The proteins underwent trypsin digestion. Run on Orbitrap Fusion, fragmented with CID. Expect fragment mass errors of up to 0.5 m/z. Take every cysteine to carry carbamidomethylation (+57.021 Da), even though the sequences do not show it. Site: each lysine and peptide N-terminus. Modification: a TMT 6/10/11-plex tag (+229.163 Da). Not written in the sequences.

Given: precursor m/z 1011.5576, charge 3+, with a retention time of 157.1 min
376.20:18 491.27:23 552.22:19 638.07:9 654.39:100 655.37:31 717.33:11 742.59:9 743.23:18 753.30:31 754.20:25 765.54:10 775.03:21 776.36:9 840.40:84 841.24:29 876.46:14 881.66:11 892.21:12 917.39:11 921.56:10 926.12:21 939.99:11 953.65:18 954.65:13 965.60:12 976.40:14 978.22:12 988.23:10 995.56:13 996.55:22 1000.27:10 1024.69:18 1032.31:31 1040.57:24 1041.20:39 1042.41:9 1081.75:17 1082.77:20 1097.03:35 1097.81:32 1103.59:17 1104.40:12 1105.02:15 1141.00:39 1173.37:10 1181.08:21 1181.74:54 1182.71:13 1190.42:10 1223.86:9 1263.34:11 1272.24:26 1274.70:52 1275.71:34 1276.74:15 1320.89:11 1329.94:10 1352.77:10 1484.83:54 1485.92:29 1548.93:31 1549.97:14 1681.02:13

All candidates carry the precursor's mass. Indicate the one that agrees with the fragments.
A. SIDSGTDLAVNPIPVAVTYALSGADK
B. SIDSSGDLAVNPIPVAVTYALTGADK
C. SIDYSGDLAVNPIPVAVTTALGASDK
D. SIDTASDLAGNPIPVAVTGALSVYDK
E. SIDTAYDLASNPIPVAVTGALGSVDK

Option D. Ion matches (b and y): 2 for A, 3 for B, 3 for C, 19 for D and 4 for E.

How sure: 0.99
Identified fragments:
ion	m/z
y3	654.39
y5	840.40
b13	1484.83
b11	1274.70
b22++	1141.00
b21++	1097.03
b11 isotope	1275.71
y4	753.30
y13	1548.93
y3 isotope	655.37
b13 isotope	1485.92
b20++	1040.57
y2	491.27
b17++	926.12
y13++	775.03
b13++	743.23
y1	376.20
y6	953.65
y7	1024.69
b9	1103.59
y8	1081.75
y13 isotope	1549.97
b16++	876.46
b18++	976.40
b15	1681.02
y6 isotope	954.65
y17++	965.60
b9 isotope	1104.40
b5	717.33
y11	1352.77
b23++	1190.42